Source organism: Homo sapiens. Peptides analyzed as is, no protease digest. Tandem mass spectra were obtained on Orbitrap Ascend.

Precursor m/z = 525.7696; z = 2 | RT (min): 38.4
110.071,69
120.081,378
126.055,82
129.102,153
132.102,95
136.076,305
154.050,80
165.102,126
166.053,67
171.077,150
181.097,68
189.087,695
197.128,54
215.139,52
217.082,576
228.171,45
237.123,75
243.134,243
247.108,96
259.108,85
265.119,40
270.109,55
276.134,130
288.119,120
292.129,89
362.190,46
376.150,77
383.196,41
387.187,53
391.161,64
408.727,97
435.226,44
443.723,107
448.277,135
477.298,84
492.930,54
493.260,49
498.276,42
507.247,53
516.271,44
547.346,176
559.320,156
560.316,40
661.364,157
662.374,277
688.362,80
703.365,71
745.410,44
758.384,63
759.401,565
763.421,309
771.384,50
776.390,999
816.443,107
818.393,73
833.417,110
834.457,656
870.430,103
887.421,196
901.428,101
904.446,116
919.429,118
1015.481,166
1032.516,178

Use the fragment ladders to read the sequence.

The precursor at m/z 525.7696 with charge 2+ has a neutral mass of 1049.525 Da.

The y ladder begins at 19.018 (water plus a proton) and is read from the C-terminus:
y1 132.102: +113.084 = L/I
y(n) 448.277: +316.175 = a gap, left open
y(n) 547.346: +99.069 = V
y(n) 662.374: +115.028 = D
y(n) 763.421: +101.047 = T
y(n) 834.457: +71.036 = A
Gap from the last y ion to MH+: 216.07 = a mass that would fit C + L/I, or D + T, or E + S

We read the b series from the N-terminus, starting from a proton (1.007):
b2 217.082: +216.075 = a mass that would fit C + L/I, or D + T, or E + S
b3 288.119: +71.037 = A
b(n) 818.393: +530.274 = a gap, left open
b(n) 919.429: +101.036 = T
Taking water and the last b ion from MH+ leaves 113.09 = L/I

b 818.393 plus y 448.277 differs from the neutral mass plus two protons by 215.13 = a mass that would fit K + S

Result: <216.075>ATDV<215.13>TL, incomplete where a mass is shown. L is written for L/I.

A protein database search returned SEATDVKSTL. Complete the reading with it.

- SE: calculated 216.075, observed 216.075
- KS: calculated 215.127, observed 215.13
The peptide's calculated mass is 1049.524 Da.

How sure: secure
Assigned peaks: a2 (189.087) | y8 (834.457) | b2 (217.082) | y7 (763.421) | y6 (662.374) | y5 (547.346) | y4 (448.277) | b3 (288.119) | b9 (919.429) | y8-H2O (816.443) | b9-H2O (901.428) | y8-H2O(2+) (408.727) | y1 (132.102) | b8 (818.393) | b3-H2O (270.109) | ATDV internal (387.187) | y2-H2O (215.139) | y7-H2O (745.410)